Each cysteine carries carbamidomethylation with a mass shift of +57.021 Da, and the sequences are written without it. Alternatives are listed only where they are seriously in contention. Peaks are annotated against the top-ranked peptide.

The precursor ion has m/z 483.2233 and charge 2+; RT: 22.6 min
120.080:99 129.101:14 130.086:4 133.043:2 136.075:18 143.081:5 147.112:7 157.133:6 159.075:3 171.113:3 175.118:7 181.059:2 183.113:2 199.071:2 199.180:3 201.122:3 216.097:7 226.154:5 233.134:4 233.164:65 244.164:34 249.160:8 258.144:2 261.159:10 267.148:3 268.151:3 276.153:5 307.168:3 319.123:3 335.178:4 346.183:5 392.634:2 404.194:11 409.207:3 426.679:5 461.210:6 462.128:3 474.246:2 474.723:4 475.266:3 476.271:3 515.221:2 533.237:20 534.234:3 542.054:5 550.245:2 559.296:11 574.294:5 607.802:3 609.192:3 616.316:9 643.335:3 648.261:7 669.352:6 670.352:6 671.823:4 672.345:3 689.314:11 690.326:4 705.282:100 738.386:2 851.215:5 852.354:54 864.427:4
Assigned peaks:
- 147.112: y1
- 244.164: y2
- 404.194: y3
- 533.237: y4
- 648.261: y5
- 705.282: y6
- 852.354: y7
- 426.679: y7 2+
- 261.159: b2
- 129.101: y1-H2O
- 130.086: y1-NH3
- 226.154: y2-H2O
- 515.221: y4-H2O
- 233.164: a2
- 462.128: GDEC internal
- 120.080: imm(F)
- 133.043: imm(C(cam))
ID: LFGDECPK
Confidence in the match: 99%
Alternative assignments: -
Backbone bonds with an ion: 7 of 7; Source protein: peptidylprolyl isomerase (cyn-15, Q9U1Q3); Organism: Caenorhabditis elegans

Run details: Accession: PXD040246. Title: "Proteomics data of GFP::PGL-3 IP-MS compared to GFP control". The sample was sourced from Caenorhabditis elegans. Conditions of this sample: material: embryos; treatment: heat stress (26 °C); extract: GFP-Trap immunoprecipitation. Protease: trypsin. Spectra from Orbitrap Exploris 480, fragmentation method HCD.